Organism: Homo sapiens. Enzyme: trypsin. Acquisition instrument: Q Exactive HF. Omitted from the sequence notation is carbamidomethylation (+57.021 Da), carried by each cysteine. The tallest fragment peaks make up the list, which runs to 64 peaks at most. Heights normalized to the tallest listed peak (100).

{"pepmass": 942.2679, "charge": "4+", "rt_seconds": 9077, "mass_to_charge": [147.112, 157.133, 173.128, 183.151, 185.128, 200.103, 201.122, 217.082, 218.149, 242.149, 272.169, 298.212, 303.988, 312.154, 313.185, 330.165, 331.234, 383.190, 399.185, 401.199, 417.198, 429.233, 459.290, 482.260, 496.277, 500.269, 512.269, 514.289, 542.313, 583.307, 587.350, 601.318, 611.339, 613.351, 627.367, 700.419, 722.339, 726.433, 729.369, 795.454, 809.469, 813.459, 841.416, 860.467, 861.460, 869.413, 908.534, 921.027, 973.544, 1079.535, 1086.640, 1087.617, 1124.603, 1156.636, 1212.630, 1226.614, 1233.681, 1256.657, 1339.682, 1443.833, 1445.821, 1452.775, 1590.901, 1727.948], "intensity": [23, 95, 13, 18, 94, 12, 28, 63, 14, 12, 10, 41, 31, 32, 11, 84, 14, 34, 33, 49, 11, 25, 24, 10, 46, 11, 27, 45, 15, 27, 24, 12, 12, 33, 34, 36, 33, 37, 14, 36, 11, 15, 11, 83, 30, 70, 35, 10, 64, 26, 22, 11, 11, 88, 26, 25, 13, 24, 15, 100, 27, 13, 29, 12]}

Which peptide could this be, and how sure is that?
AIISELVSISELAQPLESGTHFPLFLLCLQQLAK, probability 99%

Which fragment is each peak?
147.112: y1; 157.133: a2; 185.128: b2; 200.103: internal AQ; 201.122: y2-NH3; 217.082: internal SE; 218.149: y2; 242.149: internal LQ; 298.212: b3; 312.154: internal ISE-H2O; 313.185: internal LAQ; 330.165: internal ISE; 331.234: y3; 401.199: internal SELA; 417.198: internal SISE; 429.233: internal SELV; 459.290: y4; 496.277: b5-H2O; 514.289: b5; 587.350: y5; 627.367: b6; 726.433: b7; 795.454: b8-H2O; 813.459: b8; 860.467: y7; 908.534: b9-H2O; 973.544: y8; 1086.640: y9; 1124.603: b11-H2O; 1156.636: y20++; 1233.681: y10; 1443.833: y12; 1590.901: y13; 1727.948: y14

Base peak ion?
The signal at m/z 1443.833 is annotated y12: the last 12 residues (PLFLLCLQQLAK), charge 1+.